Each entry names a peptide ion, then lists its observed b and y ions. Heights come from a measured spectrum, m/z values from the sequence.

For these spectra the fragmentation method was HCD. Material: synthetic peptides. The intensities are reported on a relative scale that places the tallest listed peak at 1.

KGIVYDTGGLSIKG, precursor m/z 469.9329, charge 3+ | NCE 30
(186.124,0.03) <b2>,
(202.629,0.05) <y4^2+>,
(204.134,0.70) <y2>,
(259.171,0.12) <y5^2+>,
(287.682,0.02) <y6^2+>,
(299.208,0.12) <b3>,
(316.192,0.03) <y7^2+>,
(317.218,0.19) <y3>,
(338.687,0.02) <b6^2+>,
(366.716,0.14) <y8^2+>,
(389.211,0.04) <b7^2+>,
(398.276,0.84) <b4>,
(404.250,1.00) <y4>,
(446.232,0.02) <b9^2+>,
(517.334,0.21) <y5>,
(546.290,0.04) <b11^2+>,
(561.340,0.39) <b5>,
(574.356,0.40) <y6>,
(631.377,0.74) <y7>,
(676.366,0.79) <b6>,
(732.425,0.18) <y8>,
(777.414,0.11) <b7>,
(834.436,0.06) <b8>,
(847.452,0.10) <y9>,
(891.457,0.34) <b9>,
(1004.541,0.02) <b10>,
(1091.573,0.02) <b11>

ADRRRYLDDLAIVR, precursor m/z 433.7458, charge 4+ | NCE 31
(175.119,0.25) <y1>,
(194.139,0.01) <y3^2+>,
(274.187,0.22) <y2>,
(349.521,0.16) <b8^3+>,
(387.271,0.29) <y3>,
(387.863,1.00) <b9^3+>,
(425.558,0.05) <b10^3+>,
(449.237,0.03) <b11^3+>,
(458.309,0.27) <y4>,
(466.265,0.04) <b7^2+>,
(515.971,0.65) <y12^3+>,
(523.778,0.04) <b8^2+>,
(571.393,0.05) <y5>,
(581.292,0.09) <b9^2+>,
(637.834,0.06) <b10^2+>,
(673.352,0.04) <b11^2+>,
(686.420,0.04) <y6>

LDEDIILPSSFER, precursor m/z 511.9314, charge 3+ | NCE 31
(175.119,0.12) <y1>,
(229.118,0.22) <b2>,
(304.162,0.02) <y2>,
(313.151,0.01) <y5^2+>,
(358.161,0.20) <b3>,
(361.677,0.08) <y6^2+>,
(418.219,0.02) <y7^2+>,
(451.230,0.03) <y3>,
(473.188,0.57) <b4>,
(538.262,0.03) <y4>,
(586.272,0.55) <b5>,
(588.817,0.01) <y10^2+>,
(625.294,0.14) <y5>,
(653.338,0.02) <y11^2+>,
(699.356,0.16) <b6>,
(710.851,0.01) <y12^2+>,
(722.347,1.00) <y6>,
(835.431,0.15) <y7>,
(948.515,0.06) <y8>

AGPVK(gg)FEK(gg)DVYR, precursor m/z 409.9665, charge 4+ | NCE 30
(129.066,0.31) <b2>,
(175.119,0.27) <y1>,
(226.119,0.13) <b3>,
(325.187,0.07) <b4>,
(338.182,0.77) <y2>,
(397.711,0.13) <y5^2+>,
(437.251,0.54) <y3>,
(462.233,0.09) <y6^2+>,
(503.600,0.05) <y10^3+>,
(535.767,0.10) <y7^2+>,
(552.278,1.00) <y4>,
(567.325,0.12) <b5>,
(656.836,0.10) <y8^2+>,
(706.370,0.05) <y9^2+>,
(714.393,0.04) <b6>,
(754.896,0.03) <y10^2+>,
(794.416,0.18) <y5>,
(923.458,0.14) <y6>,
(1070.526,0.14) <y7>

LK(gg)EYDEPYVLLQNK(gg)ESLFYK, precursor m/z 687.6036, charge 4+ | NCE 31
(147.113,0.20) <y1>,
(310.176,0.40) <y2>,
(356.229,0.16) <b2>,
(382.185,0.12) <b5^2+>,
(446.706,0.11) <b6^2+>,
(457.245,0.30) <y3>,
(485.272,0.17) <b3>,
(495.232,0.23) <b7^2+>,
(514.774,0.09) <y7^2+>,
(570.329,0.11) <y4>,
(571.796,0.09) <y8^2+>,
(576.764,0.06) <b8^2+>,
(619.337,0.42) <y14^3+>,
(626.298,0.06) <b9^2+>,
(635.825,0.17) <y9^2+>,
(648.335,0.13) <b4>,
(657.361,0.36) <y5>,
(682.840,0.02) <b10^2+>,
(692.367,0.60) <y10^2+>,
(748.909,0.56) <y11^2+>,
(763.362,0.48) <b5>,
(786.403,0.41) <y6>,
(798.443,0.45) <y12^2+>,
(879.975,0.25) <y13^2+>,
(892.405,1.00) <b6>,
(928.501,0.40) <y14^2+>,
(989.457,0.03) <b7>,
(1028.541,0.14) <y7>,
(1142.584,0.27) <y8>,
(1152.521,0.19) <b8>,
(1251.589,0.05) <b9>,
(1270.643,0.18) <y9>,
(1383.727,0.11) <y10>,
(1496.811,0.05) <y11>

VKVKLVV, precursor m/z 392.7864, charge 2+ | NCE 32
(118.086,0.67) <y1>,
(217.155,0.26) <y2>,
(228.171,1.00) <b2>,
(284.713,0.14) <b5^2+>,
(327.239,0.26) <b3>,
(330.239,0.09) <y3>,
(334.247,0.16) <b6^2+>,
(343.252,0.45) <y6^2+>,
(455.334,0.16) <b4>,
(458.334,0.44) <y4>,
(557.402,0.75) <y5>,
(568.418,0.95) <b5>,
(667.487,0.19) <b6>,
(685.497,0.53) <y6>

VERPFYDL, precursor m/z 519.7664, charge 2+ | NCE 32
(132.102,0.40) <y1>,
(229.118,0.16) <b2>,
(247.129,0.37) <y2>,
(315.174,0.02) <b5^2+>,
(385.219,0.30) <b3>,
(410.192,0.04) <y3>,
(454.219,0.06) <b7^2+>,
(629.341,0.53) <b5>,
(654.313,0.02) <y5>,
(792.404,0.50) <b6>,
(810.414,0.16) <y6>,
(907.431,1.00) <b7>,
(939.457,0.17) <y7>

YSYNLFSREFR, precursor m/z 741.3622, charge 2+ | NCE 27
(175.119,0.23) <y1>,
(251.103,0.06) <b2>,
(322.187,1.00) <y2>,
(451.230,0.04) <y3>,
(477.761,0.01) <y7^2+>,
(528.209,0.05) <b4>,
(534.783,0.03) <y8^2+>,
(616.315,0.05) <y9^2+>,
(641.293,0.04) <b5>,
(659.831,0.04) <y10^2+>,
(694.363,0.03) <y5>,
(841.432,0.03) <y6>,
(1031.495,0.03) <b8>,
(1160.537,0.49) <b9>,
(1307.605,0.09) <b10>

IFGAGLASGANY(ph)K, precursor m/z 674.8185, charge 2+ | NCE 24
(147.113,0.07) <y1>,
(261.160,0.41) <b2>,
(318.181,0.30) <b3>,
(389.218,0.15) <b4>,
(390.142,0.04) <y2>,
(446.240,0.17) <b5>,
(504.185,0.07) <y3>,
(516.232,0.02) <y10^2+>,
(544.742,0.24) <y11^2+>,
(559.324,0.21) <b6>,
(575.223,0.06) <y4>,
(618.276,0.47) <y12^2+>,
(630.361,0.12) <b7>,
(632.244,0.24) <y5>,
(717.393,0.04) <b8>,
(719.276,0.55) <y6>,
(790.313,0.83) <y7>,
(845.452,0.01) <b10>,
(903.397,0.16) <y8>,
(959.495,0.01) <b11>,
(960.419,0.64) <y9>,
(1031.456,0.14) <y10>,
(1088.477,1.00) <y11>,
(1235.546,0.09) <y12>

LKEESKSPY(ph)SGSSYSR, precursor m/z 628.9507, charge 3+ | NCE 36
(175.119,0.08) <y1>,
(242.186,0.11) <b2>,
(262.151,0.05) <y2>,
(371.229,0.09) <b3>,
(425.214,0.05) <y3>,
(512.246,0.09) <y4>,
(542.211,1.00) <y9^2+>,
(585.727,0.14) <y10^2+>,
(587.304,0.03) <b5>,
(599.278,0.10) <y5>,
(649.774,0.04) <y11^2+>,
(656.300,0.20) <y6>,
(693.290,0.07) <y12^2+>,
(715.398,0.05) <b6>,
(743.332,0.41) <y7>,
(757.812,0.02) <y13^2+>,
(802.430,0.03) <b7>,
(822.333,0.10) <y14^2+>,
(886.380,0.06) <y15^2+>,
(986.362,0.15) <y8>,
(1083.414,0.63) <y9>,
(1170.446,0.35) <y10>

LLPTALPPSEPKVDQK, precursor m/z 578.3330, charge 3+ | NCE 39
(147.113,0.27) <y1>,
(227.175,0.14) <b2>,
(275.171,0.18) <y2>,
(357.711,0.07) <y6^2+>,
(390.198,0.06) <y3>,
(489.267,0.11) <y4>,
(514.275,0.24) <y9^2+>,
(562.801,1.00) <y10^2+>,
(617.362,0.06) <y5>,
(619.343,0.02) <y11^2+>,
(654.862,0.01) <y12^2+>,
(714.414,0.33) <y6>,
(843.457,0.02) <y7>,
(930.489,0.11) <y8>,
(1027.542,0.26) <y9>,
(1124.595,0.31) <y10>,
(1237.679,0.02) <y11>